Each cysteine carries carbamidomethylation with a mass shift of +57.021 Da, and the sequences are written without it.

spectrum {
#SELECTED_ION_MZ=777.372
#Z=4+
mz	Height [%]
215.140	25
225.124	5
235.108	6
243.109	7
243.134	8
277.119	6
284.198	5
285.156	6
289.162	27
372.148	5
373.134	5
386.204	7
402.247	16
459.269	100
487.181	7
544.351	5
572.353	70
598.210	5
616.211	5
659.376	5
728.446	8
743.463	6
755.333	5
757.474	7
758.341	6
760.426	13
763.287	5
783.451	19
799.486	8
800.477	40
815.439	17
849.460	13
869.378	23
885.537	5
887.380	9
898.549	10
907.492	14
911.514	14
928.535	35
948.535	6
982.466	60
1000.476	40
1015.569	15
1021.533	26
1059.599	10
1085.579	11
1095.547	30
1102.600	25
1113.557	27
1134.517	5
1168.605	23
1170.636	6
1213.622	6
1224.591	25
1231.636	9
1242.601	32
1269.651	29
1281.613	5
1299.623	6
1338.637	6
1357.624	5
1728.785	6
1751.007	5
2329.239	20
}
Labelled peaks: 289.162 = y3, 402.247 = y4, 459.269 = y5, 572.353 = y6, 800.477 = y8, 928.535 = y10, 1015.569 = y11, 1102.600 = y12, 1231.636 = y13, 243.134 = b2, 1000.476 = b8, 1113.557 = b9, 1242.601 = b10, 1299.623 = b11, 1728.785 = b15, 783.451 = y8-NH3, 911.514 = y10-NH3, 1085.579 = y12-NH3, 1213.622 = y13-H2O, 225.124 = b2-H2O, 755.333 = b6-H2O, 869.378 = b7-H2O, 982.466 = b8-H2O, 1095.547 = b9-H2O, 1224.591 = b10-H2O, 1281.613 = b11-H2O, 1338.637 = b12-H2O, 215.140 = a2, 243.109 = int. GGQ, 277.119 = int. FE, 284.198 = int. IGL, 285.156 = int. GLGG, 373.134 = int. QED
Hits:
- EIETYHNLLEGGQEDFESSGAGK(carb)IGLGGR (probable)
PTMs: carbamylation on K23 | Molecular formula: C132H204N38O49 | Calculated mass: 3105.4639 Da | Share of listed intensity explained: 71% | Backbone bonds with an ion: 15 of 28 | From protein: Keratin, type I cytoskeletal 9 (KRT9, P35527) | Neutral mass: 3105.459 Da | Stretches of unproven order: E1-I2, E3-L8, G12-D15, G20-A21, G22-K23, G27-R29

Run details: Sample source (organism): Enterobacter cloacae. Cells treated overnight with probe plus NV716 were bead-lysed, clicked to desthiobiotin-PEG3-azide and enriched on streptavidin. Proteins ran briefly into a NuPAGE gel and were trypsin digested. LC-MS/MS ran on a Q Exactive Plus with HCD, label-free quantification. The sample: strain: ATCC 23355; material: cell lysate; extract: streptavidin enrichment of click-labelled proteins. The protease here was trypsin. The data come from Q Exactive Plus. Note that fragments of known charge are reported as if singly charged.